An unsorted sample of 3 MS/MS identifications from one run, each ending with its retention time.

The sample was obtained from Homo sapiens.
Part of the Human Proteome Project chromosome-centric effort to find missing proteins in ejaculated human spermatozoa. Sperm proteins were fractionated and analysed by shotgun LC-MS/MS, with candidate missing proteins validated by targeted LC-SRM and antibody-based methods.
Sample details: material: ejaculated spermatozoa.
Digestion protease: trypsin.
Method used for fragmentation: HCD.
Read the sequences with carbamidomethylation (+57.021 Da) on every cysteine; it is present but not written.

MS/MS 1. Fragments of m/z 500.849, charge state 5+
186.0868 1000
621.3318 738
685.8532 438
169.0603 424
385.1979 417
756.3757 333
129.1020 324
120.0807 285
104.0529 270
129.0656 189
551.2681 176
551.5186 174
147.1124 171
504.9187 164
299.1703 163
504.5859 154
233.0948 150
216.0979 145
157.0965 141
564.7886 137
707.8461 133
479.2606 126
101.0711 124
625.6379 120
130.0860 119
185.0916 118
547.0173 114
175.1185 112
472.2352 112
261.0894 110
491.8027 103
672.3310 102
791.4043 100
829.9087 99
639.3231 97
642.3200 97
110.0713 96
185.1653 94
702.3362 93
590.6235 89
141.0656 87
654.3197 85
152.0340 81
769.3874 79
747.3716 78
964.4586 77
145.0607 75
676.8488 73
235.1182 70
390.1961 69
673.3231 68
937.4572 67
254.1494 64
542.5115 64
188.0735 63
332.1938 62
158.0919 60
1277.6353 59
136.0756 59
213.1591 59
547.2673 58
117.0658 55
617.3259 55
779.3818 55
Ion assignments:
y(1)+ +K: 147.1124
y(3)+ +GQ: 332.1938
y(4)+ +F: 479.2606
y(5)+ +Y: 642.3200
y(6)+ +H: 779.3818
y(6)++: 390.1961
y(8)+ +GQ: 964.4586
y(11)+ +GQK: 1277.6353
y(11)++: 639.3231
y(12)++ +H: 707.8461
y(12)+++: 472.2352
y(13)++ +P: 756.3757
y(13)+++: 504.5859
y(14)++ +F: 829.9087
y(16)++ +SQ: 937.4572
y(17)+++ +S: 654.3197
y(18)+++ +G: 673.3231
y(19)+++ +S: 702.3362
b(2)+ +GQ: 186.0868
b(3)+ +L: 299.1703
y(1)-H2O+: 129.1020
y(1)-NH3+: 130.0860
b(2)-NH3+: 169.0603
a(2)+: 158.0919
SG-CO internal: 117.0658
SG internal: 145.0607
PS-CO internal: 157.0965
PS internal: 185.0916
SQ internal: 216.0979
PH internal: 235.1182
imm Q: 101.0711
imm H: 110.0713
imm F: 120.0807
imm Y: 136.0756
y(13)+++ iso1: 504.9187
What it could be:
  GQLPSGSSQFPHGQKGQHYFGQK (99%)
Eluted at 31.6 min

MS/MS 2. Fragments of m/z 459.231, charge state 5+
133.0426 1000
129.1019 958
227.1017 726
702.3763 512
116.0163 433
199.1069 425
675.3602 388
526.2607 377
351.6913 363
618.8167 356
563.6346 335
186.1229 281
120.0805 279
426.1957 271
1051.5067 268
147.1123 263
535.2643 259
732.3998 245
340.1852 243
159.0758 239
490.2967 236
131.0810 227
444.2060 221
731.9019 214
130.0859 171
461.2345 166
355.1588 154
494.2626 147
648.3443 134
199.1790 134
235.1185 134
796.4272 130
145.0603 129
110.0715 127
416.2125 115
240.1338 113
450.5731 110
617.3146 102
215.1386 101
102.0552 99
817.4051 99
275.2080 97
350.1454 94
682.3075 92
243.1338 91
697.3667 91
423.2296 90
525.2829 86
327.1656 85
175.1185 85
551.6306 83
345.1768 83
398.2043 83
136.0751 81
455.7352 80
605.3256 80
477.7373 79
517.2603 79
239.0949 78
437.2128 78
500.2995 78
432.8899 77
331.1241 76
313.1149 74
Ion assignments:
y(1)+ +K: 147.1123
y(2)+ +K: 275.2080
y(4)+ +SQ: 490.2967
y(5)+ +D: 605.3256
y(6)+ +P: 702.3763
y(6)++: 351.6913
y(7)+ +D: 817.4051
y(8)++ +H: 477.7373
y(9)+ +P: 1051.5067
y(9)++: 526.2607
y(11)++ +GK: 618.8167
y(12)++ +L: 675.3602
y(12)+++: 450.5731
y(13)++ +I: 731.9019
y(14)++ +E: 796.4272
y(15)+++ +P: 563.6346
b(2)+ +AS: 159.0758
b(4)+ +N(+0.98)G: 331.1241
b(5)+ +L: 444.2060
y(1)-H2O+: 129.1019
y(1)-NH3+: 130.0859
y(9)-H2O++: 517.2603
b(4)-H2O+: 313.1149
b(5)-H2O+: 426.1957
a(2)+: 131.0810
a(5)+: 416.2125
GK internal: 186.1229
PE-CO internal: 199.1069
EI-CO internal: 215.1386
PE internal: 227.1017
PH internal: 235.1185
EI internal: 243.1338
PEI internal: 340.1852
PHD internal: 350.1454
imm E: 102.0552
imm H: 110.0715
imm C(cam): 133.0426
y(13)++ iso1: 732.3998
What it could be:
  ASN(+0.98)GLCPEILGKPHDPDSQKK (99%)
Eluted at 35.7 min

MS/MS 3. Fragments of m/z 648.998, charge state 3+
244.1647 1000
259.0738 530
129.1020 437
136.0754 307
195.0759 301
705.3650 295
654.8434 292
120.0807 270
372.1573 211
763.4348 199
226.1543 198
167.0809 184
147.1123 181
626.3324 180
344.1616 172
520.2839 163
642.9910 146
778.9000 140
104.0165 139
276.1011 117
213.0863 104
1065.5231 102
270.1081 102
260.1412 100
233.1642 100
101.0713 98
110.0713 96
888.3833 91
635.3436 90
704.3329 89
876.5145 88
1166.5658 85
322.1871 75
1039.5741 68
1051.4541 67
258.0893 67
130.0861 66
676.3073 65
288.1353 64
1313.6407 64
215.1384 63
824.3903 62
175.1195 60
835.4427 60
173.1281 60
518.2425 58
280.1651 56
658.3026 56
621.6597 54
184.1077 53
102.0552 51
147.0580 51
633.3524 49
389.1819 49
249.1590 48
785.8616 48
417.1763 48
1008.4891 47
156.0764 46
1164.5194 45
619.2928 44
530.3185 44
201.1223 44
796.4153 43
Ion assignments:
y(1)+ +K: 147.1123
y(2)+ +P: 244.1647
y(5)+ +DYL: 635.3436
y(6)+ +K: 763.4348
y(7)+ +I: 876.5145
y(8)+ +Y: 1039.5741
y(10)++ +PD: 626.3324
y(11)++ +G: 654.8434
y(12)++ +T: 705.3650
y(13)++ +F: 778.9000
y(14)++ +I: 835.4427
b(2)+ +QM(+15.99): 276.1011
b(3)+ +I: 389.1819
y(1)-H2O+: 129.1020
y(1)-NH3+: 130.0861
y(2)-H2O+: 226.1543
b(2)-H2O+: 258.0893
b(2)-NH3+: 259.0738
b(3)-NH3+: 372.1573
b(4)-H2O+: 518.2425
b(5)-H2O+: 619.2928
b(6)-H2O+: 676.3073
b(8)-H2O+: 888.3833
b(9)-H2O+: 1051.4541
b(12)-H2O++: 704.3329
b(13)-H2O++: 785.8616
a(1)+: 101.0713
precursor-H2O+++: 642.9910
PD internal: 213.0863
GPD internal: 270.1081
imm F: 120.0807
imm Y: 136.0754
What it could be:
  QM(+15.99)IFTGPDYIKDYLPK (99%)
Eluted at 64.7 min